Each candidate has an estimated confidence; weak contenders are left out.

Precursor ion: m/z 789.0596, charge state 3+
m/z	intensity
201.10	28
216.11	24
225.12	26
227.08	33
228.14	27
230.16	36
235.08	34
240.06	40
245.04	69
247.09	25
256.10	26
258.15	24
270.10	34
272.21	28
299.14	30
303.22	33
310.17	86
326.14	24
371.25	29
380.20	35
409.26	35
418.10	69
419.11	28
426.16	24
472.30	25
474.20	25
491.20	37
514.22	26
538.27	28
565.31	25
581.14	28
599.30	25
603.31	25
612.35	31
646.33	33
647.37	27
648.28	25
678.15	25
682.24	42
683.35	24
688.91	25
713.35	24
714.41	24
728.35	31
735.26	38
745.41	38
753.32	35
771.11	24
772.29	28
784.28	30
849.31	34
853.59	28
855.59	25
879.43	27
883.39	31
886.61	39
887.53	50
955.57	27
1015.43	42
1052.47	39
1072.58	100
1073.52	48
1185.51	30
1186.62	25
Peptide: (ac)-MEDYTKIEKIGEGTYGVVYK 99%
PTMs: acetylation on the N-terminus
Monoisotopic mass: 2364.1559 Da
Precursor mass error: +0.4 ppm
Matched intensity: 34%
Species: Homo sapiens
Observed mass: 2364.157 Da
Order not shown by the fragments: M1-E2, K6-E8, G13-T14, G16-V17, Y19-K20
Marked peaks:
1072.58: y10
310.17: y2
418.10: b3
1073.52: y10 isotope
682.24: b5
1015.43: y9
1052.47: b8
886.61: y8
409.26: y3
303.22: b2
728.35: y6
1185.51: y11
581.14: b4
419.11: b3 isotope
1186.62: y11 isotope
565.31: y5
683.35: b5 isotope

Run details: The sample was taken from Homo sapiens. The sample: strain: HEK293A; material: cells; genotype: co-transfected NTD-RRP1B and CTD-PP1g split TurboID; treatment: biotin labeling; time: 4 h biotin labeling; extract: streptavidin affinity purification, on-bead digestion. Protease: trypsin. Mass spectrometer: LTQ Orbitrap. Fragmentation method: HCD. Fragment m/z values are accurate only to about 0.5.